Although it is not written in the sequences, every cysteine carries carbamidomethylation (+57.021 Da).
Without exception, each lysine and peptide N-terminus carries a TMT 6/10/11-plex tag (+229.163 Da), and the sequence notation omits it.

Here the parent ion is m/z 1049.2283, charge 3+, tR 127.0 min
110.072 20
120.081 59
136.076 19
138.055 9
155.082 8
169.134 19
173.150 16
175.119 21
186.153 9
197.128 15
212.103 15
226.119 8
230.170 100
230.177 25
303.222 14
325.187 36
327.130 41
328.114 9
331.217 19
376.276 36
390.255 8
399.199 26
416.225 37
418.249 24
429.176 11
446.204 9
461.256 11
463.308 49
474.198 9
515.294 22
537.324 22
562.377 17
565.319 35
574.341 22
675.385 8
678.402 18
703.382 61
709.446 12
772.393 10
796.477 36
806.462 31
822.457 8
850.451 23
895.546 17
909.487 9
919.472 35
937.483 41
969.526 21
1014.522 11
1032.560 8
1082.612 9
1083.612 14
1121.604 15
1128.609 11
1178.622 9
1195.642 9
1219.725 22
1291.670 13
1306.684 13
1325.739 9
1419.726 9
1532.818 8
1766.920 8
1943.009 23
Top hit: SGSLEFSIAGQPNDFFPVQVSFVSK (confidence 0.99)
Modified residues: only the fixed ones; Error: +3.0 ppm; Intensity explained: 53%; Bond coverage: 15 of 24; From protein: Coatomer subunit delta (ARCN1, P48444); Position in protein: 451-475; Organism: Homo sapiens; Measured neutral mass: 3144.663 Da; Stretches of unproven order: S1-S3, I8-A9, P12-F16, P17-Q19
Assignments:
230.170,whole tag
703.382,b5
120.081,immonium F
463.308,y2
937.483,b7
327.130,int PND
796.477,y5
325.187,int PVQ
376.276,y1
919.472,b7-18
850.451,b6
1219.725,y9
574.341,b4
895.546,y6
562.377,y3
1121.604,b9
1306.684,b11
709.446,y4
461.256,b3
1178.622,b10
474.198,int PNDF
909.487,a7
675.385,y10-17(2+)
1032.560,b8-18
822.457,a6

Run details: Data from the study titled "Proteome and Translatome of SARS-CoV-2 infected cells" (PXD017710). The sample is from Homo sapiens. Sample conditions: run type: fraction series; material: cells; fraction: 7. Proteins were subjected to digestion with trypsin. Instrument: Q Exactive HF; fragmentation: HCD.